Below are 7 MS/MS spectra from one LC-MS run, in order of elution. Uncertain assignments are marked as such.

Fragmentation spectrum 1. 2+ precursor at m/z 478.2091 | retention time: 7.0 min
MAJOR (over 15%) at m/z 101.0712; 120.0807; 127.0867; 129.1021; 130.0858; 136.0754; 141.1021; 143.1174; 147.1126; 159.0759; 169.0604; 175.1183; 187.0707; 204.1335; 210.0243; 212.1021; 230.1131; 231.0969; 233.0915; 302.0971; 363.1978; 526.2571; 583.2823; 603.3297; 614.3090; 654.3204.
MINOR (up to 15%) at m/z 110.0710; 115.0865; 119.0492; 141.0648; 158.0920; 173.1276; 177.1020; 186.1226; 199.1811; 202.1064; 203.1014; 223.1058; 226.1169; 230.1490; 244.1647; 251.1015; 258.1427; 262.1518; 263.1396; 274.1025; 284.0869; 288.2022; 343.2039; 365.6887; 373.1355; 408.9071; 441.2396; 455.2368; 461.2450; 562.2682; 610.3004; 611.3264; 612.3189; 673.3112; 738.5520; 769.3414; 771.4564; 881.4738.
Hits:
#1 [Formyl]-SADAGYTSR (confidence 80%)
#2 S[Formyl]ADAGYTSR (confidence 10%)
These differ only in where the modification sits.
Source protein: Isovaleryl-CoA dehydrogenase, mitochondrial (ivdA, Q54W88)
Position in protein: 338-346
Protein's organism: Dictyostelium discoideum
Observed mass: 954.404 Da
Peak identities, taking the likeliest candidate: 136.0754 -> immonium Y | 583.2823 -> y(5) | 302.0971 -> b(3) | 187.0707 -> b(2) | 654.3204 -> y(6) | 169.0604 -> b(2)-18 | 175.1183 -> y(1) | 363.1978 -> y(3) | 526.2571 -> y(4) | 159.0759 -> a(2) | 158.0920 -> y(1)-17 | 284.0869 -> b(3)-18 | 769.3414 -> y(7) | 373.1355 -> b(4) | 274.1025 -> a(3) | 262.1518 -> y(2)

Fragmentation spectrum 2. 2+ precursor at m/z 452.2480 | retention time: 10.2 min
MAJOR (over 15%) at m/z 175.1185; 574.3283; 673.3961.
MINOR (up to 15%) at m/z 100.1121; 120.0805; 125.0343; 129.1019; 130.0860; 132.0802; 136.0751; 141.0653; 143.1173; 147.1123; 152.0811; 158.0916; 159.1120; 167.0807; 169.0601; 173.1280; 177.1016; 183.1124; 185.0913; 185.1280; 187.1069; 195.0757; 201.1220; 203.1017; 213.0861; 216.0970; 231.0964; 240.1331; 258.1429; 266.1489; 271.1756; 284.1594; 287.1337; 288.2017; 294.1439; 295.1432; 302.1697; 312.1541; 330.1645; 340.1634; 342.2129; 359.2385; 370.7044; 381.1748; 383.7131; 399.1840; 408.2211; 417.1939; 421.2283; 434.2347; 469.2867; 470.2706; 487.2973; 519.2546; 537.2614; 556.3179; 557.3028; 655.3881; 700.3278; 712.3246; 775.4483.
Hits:
#1 [Formyl]-TTVSQALR (confidence 80%)
Observed mass: 902.481 Da
Peak identities: 574.3283 -> y(5) | 673.3961 -> y(6) | 175.1185 -> y(1) | 487.2973 -> y(4) | 213.0861 -> b(2)-18 | 359.2385 -> y(3) | 231.0964 -> b(2) | 312.1541 -> b(3)-18 | 287.1337 -> int. SQA | 330.1645 -> b(3) | 288.2017 -> y(2) | 302.1697 -> a(3) | 203.1017 -> a(2) | 557.3028 -> y(5)-17 | 216.0970 -> int. SQ | 173.1280 -> int. TV-28 | 342.2129 -> y(3)-17 | 158.0916 -> y(1)-17 | 470.2706 -> y(4)-17 | 271.1756 -> y(2)-17 | 556.3179 -> y(5)-18 | 183.1124 -> int. TV-18 | 187.1069 -> int. VS | 417.1939 -> b(4) | 399.1840 -> b(4)-18 | 469.2867 -> y(4)-18 | 655.3881 -> y(6)-18 | 201.1220 -> int. TV | 159.1120 -> int. VS-28 | 185.1280 -> int. AL

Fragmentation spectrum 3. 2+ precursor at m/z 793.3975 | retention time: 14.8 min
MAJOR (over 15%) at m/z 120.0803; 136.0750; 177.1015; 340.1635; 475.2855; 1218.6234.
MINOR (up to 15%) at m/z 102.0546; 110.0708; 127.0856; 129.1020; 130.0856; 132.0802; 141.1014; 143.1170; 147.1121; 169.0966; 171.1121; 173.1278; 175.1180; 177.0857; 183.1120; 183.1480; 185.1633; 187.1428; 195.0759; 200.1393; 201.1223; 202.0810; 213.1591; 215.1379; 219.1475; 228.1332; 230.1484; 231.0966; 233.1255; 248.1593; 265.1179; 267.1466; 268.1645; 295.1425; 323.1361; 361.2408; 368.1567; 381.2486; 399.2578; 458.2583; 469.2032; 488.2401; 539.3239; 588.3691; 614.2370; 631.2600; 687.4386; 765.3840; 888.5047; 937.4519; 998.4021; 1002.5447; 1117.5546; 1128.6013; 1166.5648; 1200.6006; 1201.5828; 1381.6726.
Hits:
#1 GFYTDNSNVINLTK (confidence 99%)
Source protein: Putative protein disulfide-isomerase DDB_G0275025 (DDB_G0275025, Q869Z0)
Position in protein: 21-34
Protein's organism: Dictyostelium discoideum
Observed mass: 1584.780 Da
Peak identities: 177.1015 -> a(2) | 340.1635 -> a(3) | 136.0750 -> immonium Y | 1218.6234 -> y(11) | 475.2855 -> y(4) | 120.0803 -> immonium F | 129.1020 -> y(1)-18 | 248.1593 -> y(2) | 588.3691 -> y(5) | 147.1121 -> y(1) | 1201.5828 -> y(11)-17 | 368.1567 -> b(3) | 1117.5546 -> y(10) | 228.1332 -> int. IN | 888.5047 -> y(8) | 1002.5447 -> y(9) | 130.0856 -> y(1)-17 | 361.2408 -> y(3) | 1200.6006 -> y(11)-18 | 1381.6726 -> y(12) | 265.1179 -> int. YT | 469.2032 -> b(4) | 215.1379 -> int. LT | 458.2583 -> y(4)-17 | 998.4021 -> b(9) | 230.1484 -> y(2)-18 | 687.4386 -> y(6) | 187.1428 -> int. LT-28 | 200.1393 -> int. IN-28 | 202.0810 -> int. NS | 185.1633 -> int. VI-28 | 213.1591 -> int. VI

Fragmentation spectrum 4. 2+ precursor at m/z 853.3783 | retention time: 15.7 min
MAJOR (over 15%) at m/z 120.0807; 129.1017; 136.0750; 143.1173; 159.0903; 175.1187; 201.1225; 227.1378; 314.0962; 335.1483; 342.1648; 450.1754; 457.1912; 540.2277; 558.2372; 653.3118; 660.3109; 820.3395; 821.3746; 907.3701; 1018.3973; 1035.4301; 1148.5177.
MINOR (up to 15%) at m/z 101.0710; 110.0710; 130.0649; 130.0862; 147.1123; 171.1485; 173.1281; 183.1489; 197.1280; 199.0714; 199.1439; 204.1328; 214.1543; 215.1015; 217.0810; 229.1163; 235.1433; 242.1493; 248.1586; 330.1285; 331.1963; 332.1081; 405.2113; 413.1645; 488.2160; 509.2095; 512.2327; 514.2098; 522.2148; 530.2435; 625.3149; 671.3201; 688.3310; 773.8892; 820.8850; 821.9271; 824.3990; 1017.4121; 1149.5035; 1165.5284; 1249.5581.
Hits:
#1 [Formyl]-VVDDTIQSC[Carbamidomethyl]PIDC[Carbamidomethyl]R (confidence 90%)
Source protein: Actin-related protein 3 (arpC, P42528)
Position in protein: 299-312
Protein's organism: Dictyostelium discoideum
Observed mass: 1704.742 Da
Peak identities: 335.1483 -> y(2) | 1035.4301 -> y(8) | 907.3701 -> y(7) | 660.3109 -> y(5) | 540.2277 -> b(5)-18 | 227.1378 -> b(2) | 558.2372 -> b(5) | 314.0962 -> int. DDT-18 | 820.3395 -> y(6) | 653.3118 -> b(6)-18 | 342.1648 -> b(3) | 1018.3973 -> y(8)-17 | 457.1912 -> b(4) | 450.1754 -> y(3) | 1148.5177 -> y(9) | 201.1225 -> int. ID-28 | 175.1187 -> y(1) | 1017.4121 -> y(8)-18 | 332.1081 -> int. DDT | 330.1285 -> int. VDD | 199.1439 -> a(2) | 242.1493 -> int. IQ | 214.1543 -> int. IQ-28 | 215.1015 -> int. VD | 217.0810 -> int. DT | 1249.5581 -> y(10) | 101.0710 -> immonium Q | 671.3201 -> b(6) | 509.2095 -> y(8)-18^2 | 530.2435 -> a(5) | 229.1163 -> int. ID | 199.0714 -> int. DT-18

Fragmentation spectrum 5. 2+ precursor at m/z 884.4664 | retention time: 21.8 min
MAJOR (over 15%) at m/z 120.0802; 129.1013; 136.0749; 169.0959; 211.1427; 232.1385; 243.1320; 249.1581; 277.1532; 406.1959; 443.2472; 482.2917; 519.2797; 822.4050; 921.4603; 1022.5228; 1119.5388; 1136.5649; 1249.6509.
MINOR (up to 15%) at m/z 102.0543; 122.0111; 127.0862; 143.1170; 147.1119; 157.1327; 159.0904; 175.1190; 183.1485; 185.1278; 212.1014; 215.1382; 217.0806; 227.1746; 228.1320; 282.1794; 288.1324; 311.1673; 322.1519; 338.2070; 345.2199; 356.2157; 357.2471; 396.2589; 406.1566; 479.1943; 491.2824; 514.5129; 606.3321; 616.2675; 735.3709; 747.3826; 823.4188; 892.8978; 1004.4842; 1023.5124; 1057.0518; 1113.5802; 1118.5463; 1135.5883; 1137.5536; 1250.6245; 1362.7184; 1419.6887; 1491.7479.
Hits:
#1 YLELLNTVSQ[Deamidated]NFIGR (confidence 95%)
Source protein: Putative protein disulfide-isomerase DDB_G0275025 (DDB_G0275025, Q869Z0)
Position in protein: 313-327
Protein's organism: Dictyostelium discoideum
Observed mass: 1766.918 Da
Peak identities: 1136.5649 -> y(10) | 136.0749 -> immonium Y | 277.1532 -> b(2) | 406.1959 -> b(3) | 1249.6509 -> y(11) | 822.4050 -> y(7) | 249.1581 -> a(2) | 120.0802 -> immonium F | 1022.5228 -> y(9) | 243.1320 -> int. LE | 921.4603 -> y(8) | 519.2797 -> b(4) | 232.1385 -> y(2) | 1119.5388 -> y(10)-17 | 215.1382 -> int. LE-28 | 356.2157 -> int. LEL | 1118.5463 -> y(10)-18 | 606.3321 -> y(5) | 1362.7184 -> y(12) | 338.2070 -> int. LEL-18 | 345.2199 -> y(3) | 228.1320 -> int. LN | 491.2824 -> a(4) | 227.1746 -> int. LL | 735.3709 -> y(6) | 175.1190 -> y(1) | 217.0806 -> int. SQ[Deamidated] | 102.0543 -> immonium E

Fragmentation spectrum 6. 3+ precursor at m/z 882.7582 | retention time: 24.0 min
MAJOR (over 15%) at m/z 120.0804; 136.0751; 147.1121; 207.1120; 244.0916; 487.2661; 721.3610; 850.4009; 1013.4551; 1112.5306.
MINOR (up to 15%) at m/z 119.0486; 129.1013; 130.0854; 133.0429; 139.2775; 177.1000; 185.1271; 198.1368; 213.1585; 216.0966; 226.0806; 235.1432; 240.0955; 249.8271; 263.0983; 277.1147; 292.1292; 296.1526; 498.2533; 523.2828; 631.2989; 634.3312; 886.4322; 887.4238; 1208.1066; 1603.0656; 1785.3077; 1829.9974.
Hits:
#1 SFPASLETLAQC[Carbamidomethyl]EVVYESFPGWK via the M+1 peak (confidence 90%)
Source protein: Adenylosuccinate synthetase (purA, P21900)
Position in protein: 355-377
Protein's organism: Dictyostelium discoideum
Observed mass: 2645.253 Da (M+1 peak)
Peak identities: 487.2661 -> y(4) | 120.0804 -> immonium F | 1013.4551 -> y(8) | 136.0751 -> immonium Y | 207.1120 -> a(2) | 850.4009 -> y(7) | 1112.5306 -> y(9) | 721.3610 -> y(6) | 147.1121 -> y(1) | 634.3312 -> y(5) | 498.2533 -> int. PASLE | 129.1013 -> y(1)-18 | 130.0854 -> y(1)-17 | 133.0429 -> immonium C(cam) | 185.1271 -> int. LA

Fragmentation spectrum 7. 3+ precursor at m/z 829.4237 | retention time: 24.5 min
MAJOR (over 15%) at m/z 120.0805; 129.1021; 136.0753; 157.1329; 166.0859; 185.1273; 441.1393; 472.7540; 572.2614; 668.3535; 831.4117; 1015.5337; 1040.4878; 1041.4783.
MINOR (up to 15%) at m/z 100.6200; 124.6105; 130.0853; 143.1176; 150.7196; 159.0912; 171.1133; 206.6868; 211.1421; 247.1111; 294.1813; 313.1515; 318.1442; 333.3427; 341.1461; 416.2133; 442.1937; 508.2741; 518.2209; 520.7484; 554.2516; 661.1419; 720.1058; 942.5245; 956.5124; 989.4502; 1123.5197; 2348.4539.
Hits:
#1 ALPENTIIYIAVM[Oxidation]PLEEYDFK via the M+1 peak (confidence 90%)
Source protein: Uncharacterized protein (DDB_G0284691, Q54P96)
Position in protein: 104-124
Protein's organism: Dictyostelium discoideum
Observed mass: 2485.249 Da (M+1 peak)
Peak identities: 1040.4878 -> y(8) | 136.0753 -> immonium Y | 157.1329 -> a(2) | 668.3535 -> int. PENTII | 120.0805 -> immonium F | 129.1021 -> y(1)-18 | 1015.5337 -> b(9) | 185.1273 -> b(2) | 572.2614 -> y(4) | 520.7484 -> y(8)^2 | 442.1937 -> int. PENT | 211.1421 -> int. LP | 554.2516 -> y(4)-18 | 143.1176 -> int. AV-28 | 341.1461 -> int. PEN | 294.1813 -> y(2) | 318.1442 -> int. AVM[Oxidation] | 1123.5197 -> y(9)-64 | 247.1111 -> int. VM[Oxidation] | 171.1133 -> int. AV | 130.0853 -> y(1)-17

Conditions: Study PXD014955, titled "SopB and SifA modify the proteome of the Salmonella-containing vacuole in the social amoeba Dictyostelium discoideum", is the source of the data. The study's record names Dictyostelium discoideum and Salmonella enterica subsp. enterica serovar Typhimurium str. 14028S. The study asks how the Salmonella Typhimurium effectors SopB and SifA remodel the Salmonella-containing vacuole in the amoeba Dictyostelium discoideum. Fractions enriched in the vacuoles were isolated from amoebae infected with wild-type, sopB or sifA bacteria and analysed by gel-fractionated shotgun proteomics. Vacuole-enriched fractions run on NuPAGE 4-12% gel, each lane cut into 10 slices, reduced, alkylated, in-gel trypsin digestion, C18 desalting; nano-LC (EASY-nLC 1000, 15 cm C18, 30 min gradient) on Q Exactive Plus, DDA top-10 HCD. The digesting enzyme was trypsin. Precursor fragmentation: HCD.